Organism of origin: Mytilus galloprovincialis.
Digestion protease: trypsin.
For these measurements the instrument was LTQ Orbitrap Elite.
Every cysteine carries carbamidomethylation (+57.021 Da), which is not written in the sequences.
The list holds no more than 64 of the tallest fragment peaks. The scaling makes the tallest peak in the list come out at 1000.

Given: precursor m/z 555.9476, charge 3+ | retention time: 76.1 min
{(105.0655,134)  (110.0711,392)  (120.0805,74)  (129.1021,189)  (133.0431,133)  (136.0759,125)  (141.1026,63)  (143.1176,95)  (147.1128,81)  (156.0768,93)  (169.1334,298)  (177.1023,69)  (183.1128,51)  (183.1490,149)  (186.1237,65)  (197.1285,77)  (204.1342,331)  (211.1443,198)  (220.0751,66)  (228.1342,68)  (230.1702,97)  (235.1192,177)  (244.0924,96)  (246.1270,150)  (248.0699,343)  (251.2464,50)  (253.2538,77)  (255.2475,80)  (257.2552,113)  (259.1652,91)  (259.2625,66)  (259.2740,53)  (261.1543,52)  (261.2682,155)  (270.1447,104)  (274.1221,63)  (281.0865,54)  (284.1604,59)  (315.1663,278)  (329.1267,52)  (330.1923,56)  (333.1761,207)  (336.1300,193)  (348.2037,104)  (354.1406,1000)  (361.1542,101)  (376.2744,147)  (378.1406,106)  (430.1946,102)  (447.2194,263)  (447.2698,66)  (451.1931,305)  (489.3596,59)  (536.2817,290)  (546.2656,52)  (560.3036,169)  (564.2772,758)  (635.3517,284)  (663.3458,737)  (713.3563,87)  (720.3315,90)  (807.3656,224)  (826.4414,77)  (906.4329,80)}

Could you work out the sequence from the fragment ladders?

In neutral form, the 3+ precursor at m/z 555.9476 has a mass of 1664.821 Da.

y-ion series, C-terminus onward, starting at 19.018 (water plus a proton):
y1 147.1128: +128.0950 = K
y2 204.1342: +57.0214 = G
y3 333.1761: +129.0419 = E
y4 447.2194: +114.0433 = N
y5 560.3036: +113.0842 = L/I
y6 720.3315: +160.0279 = C(+57.02)
y7 807.3656: +87.0341 = S
y8 906.4329: +99.0673 = V
MH+ exceeds the last y ion by 759.40, corresponding to residues not identified by this step

b series, read from the N-terminus, starting from a proton (1.007):
b 354.1406: +353.1333 = residues not identified by this step
b 451.1931: +97.0525 = P
b 564.2772: +113.0841 = L/I
b 663.3458: +99.0686 = V

Joining the ladders at b 663.3458 and y 906.4329: 97.06 = P

Partial sequence: <gap 353.1333>PLVPVSCLNEGK. Mass does not tell L from I, so L stands for either.

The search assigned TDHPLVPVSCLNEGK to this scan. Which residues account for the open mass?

353.1333: TDH, 353.134 by calculation
The whole peptide comes to 1664.819 Da, against 1664.821 measured.

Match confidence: 99%
Interpreted peaks:
ion	m/z
y1	147.1128
y2	204.1342
y3	333.1761
y4	447.2194
y5	560.3036
y6	720.3315
y7	807.3656
y8	906.4329
b3	354.1406
b4	451.1931
b5	564.2772
b6	663.3458
y1-H2O	129.1021
y2-H2O	186.1237
y3-H2O	315.1663
y4-NH3	430.1946
b3-H2O	336.1300
b5-H2O	546.2656
a5	536.2817
a6	635.3517
VP-CO internal	169.1334
PL-CO internal	183.1490
VP internal	197.1285
PL internal	211.1443
SC-CO internal	220.0751
LN internal	228.1342
HP internal	235.1192
NE internal	244.0924
CL-CO internal	246.1270
SC internal	248.0699
CL internal	274.1221
PVS internal	284.1604
HPL internal	348.2037
SCL internal	361.1542
HPLV internal	447.2698
Imm-H	110.0711
Imm-C(cam)	133.0431